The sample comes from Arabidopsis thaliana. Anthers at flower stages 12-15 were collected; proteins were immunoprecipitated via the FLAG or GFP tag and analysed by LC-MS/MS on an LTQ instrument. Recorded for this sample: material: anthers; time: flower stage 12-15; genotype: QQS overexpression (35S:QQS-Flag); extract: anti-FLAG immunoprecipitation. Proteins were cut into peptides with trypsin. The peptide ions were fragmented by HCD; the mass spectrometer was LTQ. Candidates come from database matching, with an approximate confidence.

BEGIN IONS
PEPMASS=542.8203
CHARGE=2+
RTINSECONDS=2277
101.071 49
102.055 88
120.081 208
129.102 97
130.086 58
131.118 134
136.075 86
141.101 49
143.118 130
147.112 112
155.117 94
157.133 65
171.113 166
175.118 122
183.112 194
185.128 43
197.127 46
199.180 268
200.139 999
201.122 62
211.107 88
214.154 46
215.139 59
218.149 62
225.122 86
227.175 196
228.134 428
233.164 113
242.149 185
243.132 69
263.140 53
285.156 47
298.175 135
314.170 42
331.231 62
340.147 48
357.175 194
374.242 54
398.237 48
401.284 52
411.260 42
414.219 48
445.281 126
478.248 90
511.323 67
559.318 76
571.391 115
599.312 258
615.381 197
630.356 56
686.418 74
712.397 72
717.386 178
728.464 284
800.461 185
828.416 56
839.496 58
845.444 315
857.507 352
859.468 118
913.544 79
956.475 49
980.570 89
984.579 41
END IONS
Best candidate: NLELAVNLAK
Estimated probability: 99%
Chemical formula: C48H85N13O15; Calculated monoisotopic mass: 1083.6288 Da; Error: -2.5 ppm; Intensity explained: 41%; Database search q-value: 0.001; Neutral mass: 1083.626 Da; Termini: one end was not made by the enzyme; Order not fixed by the main ion series: N1-L2, A5-N7
Peak annotations: 200.139 a2 | 228.134 b2 | 857.507 y8 | 728.464 y7 | 615.381 y6 | 357.175 b3 | 147.112 y1 | 129.102 y1-H2O | 211.107 b2-NH3 | 102.055 imm. E | 201.122 y2-NH3 | 218.149 y2 | 331.231 y3 | 839.496 y8-H2O | 130.086 y1-NH3 | 340.147 b3-NH3 | 398.237 int. LAVN | 285.156 int. AVN | 314.170 int. ELA